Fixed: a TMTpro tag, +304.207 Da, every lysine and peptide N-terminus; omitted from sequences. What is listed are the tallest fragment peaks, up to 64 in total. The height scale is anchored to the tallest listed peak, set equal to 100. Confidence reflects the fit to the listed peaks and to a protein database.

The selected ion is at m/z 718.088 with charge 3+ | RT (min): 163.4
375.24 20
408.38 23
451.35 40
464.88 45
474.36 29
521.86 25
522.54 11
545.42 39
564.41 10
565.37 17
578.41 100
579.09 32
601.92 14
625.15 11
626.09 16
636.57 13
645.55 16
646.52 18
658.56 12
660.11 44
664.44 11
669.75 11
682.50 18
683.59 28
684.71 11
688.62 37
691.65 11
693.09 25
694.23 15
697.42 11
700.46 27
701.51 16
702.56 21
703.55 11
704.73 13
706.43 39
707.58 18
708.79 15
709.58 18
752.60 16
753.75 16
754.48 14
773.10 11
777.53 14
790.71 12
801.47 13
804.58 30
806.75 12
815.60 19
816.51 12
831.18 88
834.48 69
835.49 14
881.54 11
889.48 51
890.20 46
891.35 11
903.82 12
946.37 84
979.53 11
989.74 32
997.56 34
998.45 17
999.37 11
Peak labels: 578.41 = b8^2; 946.37 = b15^2; 834.48 = y8; 889.48 = b14^2; 660.11 = b9^2; 545.42 = y5; 688.62 = b10^2; 997.56 = y9; 989.74 = b16^2; 804.58 = b12^2; 474.36 = y4; 702.56 = b4; 375.24 = y3; 815.60 = b5; 646.52 = y6; 998.45 = y9 13C; 777.53 = y7; 835.49 = y8 13C; 816.51 = b5 13C; 703.55 = b4 13C
First choice: VANILINLYGMTAVLSR
ID confidence: 0.99
Theoretical neutral mass: 2151.2410 Da
Intensity explained: 45%
Bond coverage: 11 of 16
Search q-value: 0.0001
Protein match: Complex I assembly factor ACAD9, mitochondrial (ACAD9, Q9H845)
Residues: 533-549
Order not shown by the fragments: V1-I4, I6-L8

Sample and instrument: Derived from Homo sapiens. Sample conditions: strain: HEK293T; material: cultured cells; extract: AHA-labelled newly synthesized proteins, streptavidin enrichment. The proteins underwent trypsin digestion. Instrument and fragmentation method: Orbitrap Fusion Lumos, CID. Fragment tolerance: 0.5 m/z.